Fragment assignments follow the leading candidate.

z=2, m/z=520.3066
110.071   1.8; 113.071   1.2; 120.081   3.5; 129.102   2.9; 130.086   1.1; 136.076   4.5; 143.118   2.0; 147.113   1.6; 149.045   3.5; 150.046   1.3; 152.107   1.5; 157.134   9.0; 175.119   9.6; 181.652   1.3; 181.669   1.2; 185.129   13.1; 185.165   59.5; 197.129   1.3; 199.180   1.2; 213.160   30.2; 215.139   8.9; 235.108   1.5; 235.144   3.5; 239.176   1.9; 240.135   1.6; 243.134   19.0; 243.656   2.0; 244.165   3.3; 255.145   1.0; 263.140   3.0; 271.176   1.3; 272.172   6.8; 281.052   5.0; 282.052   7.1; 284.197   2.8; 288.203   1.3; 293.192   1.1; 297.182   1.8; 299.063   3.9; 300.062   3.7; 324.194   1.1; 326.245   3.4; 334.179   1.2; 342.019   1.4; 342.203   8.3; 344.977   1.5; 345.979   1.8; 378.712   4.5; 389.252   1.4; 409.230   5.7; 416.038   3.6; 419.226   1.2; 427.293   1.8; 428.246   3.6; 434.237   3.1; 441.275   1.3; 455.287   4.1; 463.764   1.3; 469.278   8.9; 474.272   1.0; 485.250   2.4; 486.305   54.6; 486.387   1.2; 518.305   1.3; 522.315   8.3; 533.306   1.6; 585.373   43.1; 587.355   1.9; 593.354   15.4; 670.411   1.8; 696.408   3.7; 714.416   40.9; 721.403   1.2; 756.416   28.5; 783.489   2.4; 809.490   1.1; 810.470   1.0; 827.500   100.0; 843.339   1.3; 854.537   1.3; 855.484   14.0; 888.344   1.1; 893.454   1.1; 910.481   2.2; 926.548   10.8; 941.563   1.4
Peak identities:
175.119,y1 +R
272.172,y2 +P
409.230,y3 +H
522.315,y4 +L
593.354,y5 +A
297.182,y5^2
756.416,y6 +Y
378.712,y6^2
855.484,y7 +V
428.246,y7^2
463.764,y8^2 +A
185.129,b2 +LA
284.197,b3 +V
255.145,y2-NH3
157.134,a2
334.179,internal AVY
485.250,internal YALH
110.071,imm H
136.076,imm Y
Putative peptide: LAVYALHPR
Posterior probability: 99%
Modifications: none; Molecular formula: C49H78N14O11; Theoretical neutral mass: 1038.5974 Da; Precursor error: +1.2 ppm; Intensity explained: 21%; Backbone bonds with an ion: 8 of 8; Taxon: Mycobacterium tuberculosis; Neutral mass: 1038.599 Da; Order taken from the database: none
Another precursor seems to contribute: LVLEVPTLR [z=2] - b2 213.160, y2 288.203, b3 326.245, y3 389.252, b4 455.287, y4 486.305, y5 585.373, y6 714.416, y7 827.500

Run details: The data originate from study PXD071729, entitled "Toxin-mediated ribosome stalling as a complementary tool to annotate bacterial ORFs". Sample: Mycobacterium tuberculosis H37Rv. The protein sample was treated with trypsin for digestion. Recorded on Orbitrap Eclipse.